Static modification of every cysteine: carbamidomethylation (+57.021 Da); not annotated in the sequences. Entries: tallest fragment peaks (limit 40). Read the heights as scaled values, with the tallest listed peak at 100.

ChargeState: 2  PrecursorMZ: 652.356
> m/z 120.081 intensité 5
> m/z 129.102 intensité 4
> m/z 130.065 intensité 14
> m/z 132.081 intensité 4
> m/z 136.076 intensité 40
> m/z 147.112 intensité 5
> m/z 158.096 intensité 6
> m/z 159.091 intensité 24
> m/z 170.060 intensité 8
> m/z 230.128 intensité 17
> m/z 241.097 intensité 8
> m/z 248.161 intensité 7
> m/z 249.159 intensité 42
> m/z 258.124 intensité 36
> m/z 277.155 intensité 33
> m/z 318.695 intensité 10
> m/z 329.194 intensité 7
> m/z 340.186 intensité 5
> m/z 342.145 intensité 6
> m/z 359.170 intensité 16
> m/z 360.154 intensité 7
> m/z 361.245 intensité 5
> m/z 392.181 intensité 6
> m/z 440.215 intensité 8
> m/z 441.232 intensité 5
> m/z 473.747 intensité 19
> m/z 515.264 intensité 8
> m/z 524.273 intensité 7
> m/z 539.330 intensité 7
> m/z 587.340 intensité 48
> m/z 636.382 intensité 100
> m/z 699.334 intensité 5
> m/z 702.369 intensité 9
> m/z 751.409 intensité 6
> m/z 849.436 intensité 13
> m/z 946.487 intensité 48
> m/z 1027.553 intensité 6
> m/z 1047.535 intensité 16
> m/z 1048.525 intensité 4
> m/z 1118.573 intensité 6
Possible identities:
1. YLYIDPPLPGR | firm
Theoretical neutral mass: 1302.6972 Da
Backbone bonds with an ion: 6 of 10
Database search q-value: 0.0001
Measured neutral mass: 1302.697 Da
Stretches of unproven order: Y1-L2, P7-L8, P9-R11
Matched peaks: 636.382 y6 | 249.159 a2 | 136.076 Imm-Y | 277.155 b2 | 318.695 y6(2+) | 440.215 b3 | 329.194 y3 | 539.330 y5 | 1027.553 y9 | 392.181 internal-YID | 751.409 y7
Probably co-isolated: WATPFDPELTK (2+, m/z 652.83): 147.112 y1 | 248.161 y2 | 258.124 b2 | 359.170 b3 | 361.245 y3 | 587.340 y5 | 702.369 y6 | 849.436 y7 | 946.487 y8 | 1047.535 y9 | 1118.573 y10

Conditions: Sample organism: Dicentrarchus labrax. Conditions of this sample: material: blood serum. Digest: trypsin. Mass spectrometer: Orbitrap Exploris 480.